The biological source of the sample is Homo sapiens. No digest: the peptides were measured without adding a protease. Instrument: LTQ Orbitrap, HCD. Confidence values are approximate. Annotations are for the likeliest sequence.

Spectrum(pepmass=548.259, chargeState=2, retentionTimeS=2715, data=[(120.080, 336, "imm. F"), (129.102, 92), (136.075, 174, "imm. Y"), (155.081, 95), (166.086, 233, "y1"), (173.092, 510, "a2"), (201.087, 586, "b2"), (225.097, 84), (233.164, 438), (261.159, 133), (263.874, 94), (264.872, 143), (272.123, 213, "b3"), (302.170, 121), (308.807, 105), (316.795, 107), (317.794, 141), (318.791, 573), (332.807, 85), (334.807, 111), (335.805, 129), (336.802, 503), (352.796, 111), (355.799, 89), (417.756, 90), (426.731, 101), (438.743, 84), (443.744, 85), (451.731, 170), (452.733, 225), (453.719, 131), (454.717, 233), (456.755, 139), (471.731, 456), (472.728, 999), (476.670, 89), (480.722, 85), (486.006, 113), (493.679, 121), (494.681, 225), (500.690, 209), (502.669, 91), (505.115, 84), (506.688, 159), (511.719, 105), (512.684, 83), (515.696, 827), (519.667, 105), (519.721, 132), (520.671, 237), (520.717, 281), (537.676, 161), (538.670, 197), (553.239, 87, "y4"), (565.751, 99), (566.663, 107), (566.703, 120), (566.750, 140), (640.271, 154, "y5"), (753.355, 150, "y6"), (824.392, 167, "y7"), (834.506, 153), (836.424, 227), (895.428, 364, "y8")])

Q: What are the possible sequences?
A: AEAALSHSYF
Probability: 99%
Runners-up: nothing close

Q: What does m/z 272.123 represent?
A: Peak at m/z 272.123, assigned b3: the first 3 residues (AEA), charge 1+.